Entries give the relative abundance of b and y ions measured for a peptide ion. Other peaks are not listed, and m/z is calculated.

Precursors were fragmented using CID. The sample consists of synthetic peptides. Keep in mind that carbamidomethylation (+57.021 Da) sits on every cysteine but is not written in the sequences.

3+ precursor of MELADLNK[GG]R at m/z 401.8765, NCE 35
<peaks>
175.119 (I=7) y1
209.132 (I=2) y2(2+)
261.090 (I=34) b2
266.154 (I=7) y3(2+)
322.696 (I=63) y4(2+)
374.174 (I=10) b3
380.209 (I=11) y5(2+)
415.728 (I=18) y6(2+)
417.257 (I=14) y2
445.212 (I=5) b4
472.270 (I=100) y7(2+)
515.255 (I=4) b8(2+)
531.300 (I=19) y3
536.791 (I=38) y8(2+)
560.238 (I=34) b5
644.384 (I=4) y4
673.323 (I=3) b6
759.411 (I=7) y5
830.448 (I=2) y6
</peaks>

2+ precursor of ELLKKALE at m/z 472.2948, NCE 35
<peaks>
148.060 (I=25) y1
242.660 (I=11) b4(2+)
243.134 (I=27) b2
261.145 (I=21) y2
294.689 (I=18) y5(2+)
332.182 (I=4) y3
342.226 (I=4) b6(2+)
351.231 (I=42) y6(2+)
356.218 (I=53) b3
398.768 (I=100) b7(2+)
407.773 (I=84) y7(2+)
460.277 (I=38) y4
484.313 (I=1) b4
588.372 (I=64) y5
612.408 (I=7) b5
683.445 (I=14) b6
701.456 (I=82) y6
796.529 (I=25) b7
</peaks>

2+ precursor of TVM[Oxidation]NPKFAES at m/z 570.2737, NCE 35
<peaks>
201.123 (I=8) b2
235.092 (I=6) y2
306.130 (I=1) y3
339.676 (I=2) y6(2+)
344.178 (I=1) b6(2+)
348.159 (I=9) b3
417.713 (I=6) b7(2+)
453.198 (I=9) y4
462.202 (I=15) b4
470.216 (I=51) y8(2+)
517.752 (I=100) b9(2+)
519.750 (I=8) y9(2+)
559.254 (I=7) b5
581.293 (I=2) y5
678.346 (I=19) y6
687.349 (I=9) b6
792.389 (I=19) y7
834.418 (I=14) b7
905.455 (I=33) b8
939.424 (I=31) y8
1034.498 (I=14) b9
</peaks>

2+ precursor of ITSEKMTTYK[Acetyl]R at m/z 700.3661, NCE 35
<peaks>
215.139 (I=3) b2
345.224 (I=8) y2
431.214 (I=9) b4
485.263 (I=14) y7(2+)
508.288 (I=15) y3
528.258 (I=7) b9(2+)
549.784 (I=5) y8(2+)
559.309 (I=8) b5
593.300 (I=57) y9(2+)
609.336 (I=23) y4
643.824 (I=46) y10(2+)
690.349 (I=25) b6
710.383 (I=61) y5
791.397 (I=7) b7
841.424 (I=100) y6
892.444 (I=5) b8
969.519 (I=34) y7
1055.508 (I=4) b9
1098.561 (I=9) y8
1185.593 (I=15) y9
1225.613 (I=6) b10
</peaks>

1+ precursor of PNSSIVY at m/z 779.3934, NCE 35
<peaks>
281.150 (I=9) y2
299.135 (I=30) b3
386.167 (I=9) b4
394.234 (I=3) y3
481.266 (I=42) y4
499.251 (I=43) b5
568.298 (I=2) y5
598.320 (I=100) b6
</peaks>

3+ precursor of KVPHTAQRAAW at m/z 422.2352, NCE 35
<peaks>
205.097 (I=29) y1
228.171 (I=7) b2
231.645 (I=13) b4(2+)
252.140 (I=7) y4(2+)
276.134 (I=7) y2
282.169 (I=22) b5(2+)
316.169 (I=7) y5(2+)
317.687 (I=16) b6(2+)
351.688 (I=2) y6(2+)
381.716 (I=2) b7(2+)
402.212 (I=44) y7(2+)
459.767 (I=11) b8(2+)
462.282 (I=51) b4
470.741 (I=22) y8(2+)
495.286 (I=13) b9(2+)
503.272 (I=11) y4
519.267 (I=100) y9(2+)
530.804 (I=29) b10(2+)
568.802 (I=56) y10(2+)
631.331 (I=38) y5
702.368 (I=36) y6
803.416 (I=16) y7
</peaks>

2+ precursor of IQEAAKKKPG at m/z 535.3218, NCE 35
<peaks>
173.092 (I=39) y2
242.150 (I=23) b2
279.192 (I=1) y5(2+)
301.187 (I=21) y3
314.711 (I=2) y6(2+)
350.229 (I=3) y7(2+)
371.193 (I=16) b3
385.232 (I=6) b7(2+)
414.751 (I=21) y8(2+)
429.282 (I=23) y4
442.230 (I=8) b4
449.279 (I=28) b8(2+)
478.780 (I=51) y9(2+)
497.806 (I=35) b9(2+)
513.267 (I=36) b5
557.377 (I=20) y5
628.414 (I=16) y6
641.362 (I=11) b6
699.451 (I=40) y7
769.457 (I=45) b7
828.494 (I=77) y8
897.552 (I=100) b8
</peaks>

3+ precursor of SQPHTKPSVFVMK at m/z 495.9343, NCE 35
<peaks>
216.098 (I=7) b2
404.225 (I=3) y7(2+)
587.326 (I=2) y10(2+)
635.852 (I=100) y11(2+)
670.345 (I=1) b12(2+)
679.352 (I=1) b6
807.443 (I=2) y7
</peaks>

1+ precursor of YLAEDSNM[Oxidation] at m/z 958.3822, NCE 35
<peaks>
277.155 (I=3) b2
280.096 (I=5) y2
348.192 (I=6) b3
367.128 (I=14) y3
477.234 (I=13) b4
482.155 (I=37) y4
592.261 (I=45) b5
611.198 (I=32) y5
679.293 (I=33) b6
682.235 (I=100) y6
793.336 (I=50) b7
795.319 (I=7) y7
</peaks>

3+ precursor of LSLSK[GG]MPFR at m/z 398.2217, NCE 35
<peaks>
175.119 (I=2) y1
201.123 (I=8) b2
210.124 (I=16) y3(2+)
275.644 (I=3) y4(2+)
314.207 (I=2) b3
322.187 (I=9) y2
387.713 (I=36) b6(2+)
419.240 (I=100) y3
436.239 (I=2) b7(2+)
440.229 (I=8) y6(2+)
496.771 (I=27) y7(2+)
540.287 (I=18) y8(2+)
550.281 (I=7) y4
643.377 (I=5) b5
774.418 (I=4) b6
</peaks>

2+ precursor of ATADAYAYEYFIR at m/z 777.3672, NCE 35
<peaks>
288.203 (I=9) y2
359.156 (I=5) b4
430.193 (I=10) b5
435.271 (I=23) y3
593.257 (I=17) b6
598.335 (I=39) y4
655.806 (I=3) y10(2+)
664.294 (I=25) b7
691.325 (I=8) y11(2+)
727.377 (I=43) y5
741.849 (I=3) y12(2+)
827.357 (I=13) b8
890.441 (I=99) y6
956.400 (I=15) b9
961.478 (I=100) y7
1119.463 (I=12) b10
1124.541 (I=68) y8
1195.578 (I=14) y9
1266.531 (I=7) b11
1310.605 (I=9) y10
1379.615 (I=8) b12
1381.642 (I=6) y11
</peaks>

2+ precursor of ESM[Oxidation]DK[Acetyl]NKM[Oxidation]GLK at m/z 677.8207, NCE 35
<peaks>
260.197 (I=3) y2
317.218 (I=11) y3
364.117 (I=2) b3
438.752 (I=24) y7(2+)
446.197 (I=3) b7(2+)
464.254 (I=14) y4
479.144 (I=7) b4
496.266 (I=6) y8(2+)
548.226 (I=3) b9(2+)
569.783 (I=22) y9(2+)
592.349 (I=10) y5
604.768 (I=100) b10(2+)
613.299 (I=96) y10(2+)
649.250 (I=6) b5
706.392 (I=14) y6
763.293 (I=4) b6
876.497 (I=24) y7
891.388 (I=3) b7
991.524 (I=8) y8
1038.423 (I=3) b8
1095.445 (I=2) b9
1208.529 (I=13) b10
</peaks>

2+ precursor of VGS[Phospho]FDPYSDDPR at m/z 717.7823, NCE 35
<peaks>
272.172 (I=96) y2
324.096 (I=34) b3
376.664 (I=2) y6(2+)
387.199 (I=10) y3
425.190 (I=8) y7(2+)
471.164 (I=6) b4
482.704 (I=4) y8(2+)
502.226 (I=8) y4
556.238 (I=4) y9(2+)
586.191 (I=40) b5
589.258 (I=100) y5
639.737 (I=13) y10(2+)
683.244 (I=9) b6
752.321 (I=4) y6
846.307 (I=6) b7
849.374 (I=62) y7
933.339 (I=1) b8
964.401 (I=21) y8
1048.366 (I=10) b9
1111.469 (I=41) y9
1163.393 (I=73) b10
1260.446 (I=19) b11
1278.467 (I=7) y10
</peaks>

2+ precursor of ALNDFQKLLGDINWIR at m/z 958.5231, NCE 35
<peaks>
288.203 (I=2) y2
414.198 (I=4) b4
474.282 (I=4) y3
561.267 (I=5) b5
588.325 (I=17) y4
614.364 (I=4) y10(2+)
664.864 (I=2) b12(2+)
678.393 (I=2) y11(2+)
689.325 (I=11) b6
701.409 (I=63) y5
751.928 (I=24) y12(2+)
809.441 (I=10) y13(2+)
814.925 (I=1) b14(2+)
816.436 (I=16) y6
817.420 (I=14) b7
866.462 (I=22) y14(2+)
873.458 (I=100) y7
923.005 (I=6) y15(2+)
930.504 (I=47) b8
986.542 (I=75) y8
1043.588 (I=42) b9
1099.626 (I=64) y9
1100.610 (I=41) b10
1215.637 (I=29) b11
1227.721 (I=38) y10
1328.721 (I=7) b12
1355.779 (I=14) y11
1442.764 (I=4) b13
1502.848 (I=5) y12
1628.843 (I=3) b14
1741.927 (I=5) b15
</peaks>